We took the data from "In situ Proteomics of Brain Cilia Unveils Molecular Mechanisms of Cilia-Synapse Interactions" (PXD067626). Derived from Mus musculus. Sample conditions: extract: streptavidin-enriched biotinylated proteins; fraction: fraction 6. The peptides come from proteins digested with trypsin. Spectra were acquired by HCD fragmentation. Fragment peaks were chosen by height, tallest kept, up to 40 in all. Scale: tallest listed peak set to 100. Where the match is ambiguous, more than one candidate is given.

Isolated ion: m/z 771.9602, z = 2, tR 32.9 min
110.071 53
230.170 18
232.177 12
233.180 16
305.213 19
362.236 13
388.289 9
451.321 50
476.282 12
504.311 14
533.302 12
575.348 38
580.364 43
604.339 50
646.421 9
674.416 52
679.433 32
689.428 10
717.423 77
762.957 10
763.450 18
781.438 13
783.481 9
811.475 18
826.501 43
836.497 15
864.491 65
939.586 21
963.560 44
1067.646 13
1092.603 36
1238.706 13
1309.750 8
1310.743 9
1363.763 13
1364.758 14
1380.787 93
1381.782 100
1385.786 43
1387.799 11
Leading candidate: [TMTpro]-GNGALFVEK[TMTpro]
Confidence: confident
Error: -0.3 ppm | Bonds covered: 8 of 8 | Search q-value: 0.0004 | Observed mass: 1541.906 Da | Termini: one end was not made by the enzyme | Residues the ladder does not order: none
Fragment annotation:
m/z 451.321: y1
m/z 580.364: y2
m/z 679.433: y3
m/z 826.501: y4
m/z 939.586: y5
m/z 1067.646: y7
m/z 362.236: b1
m/z 476.282: b2
m/z 533.302: b3
m/z 604.339: b4
m/z 717.423: b5
m/z 864.491: b6
m/z 963.560: b7
m/z 1092.603: b8
m/z 689.428: a5
m/z 836.497: a6
m/z 762.957: p-H2O(2+)
m/z 763.450: p-NH3(2+)
m/z 305.213: tag ion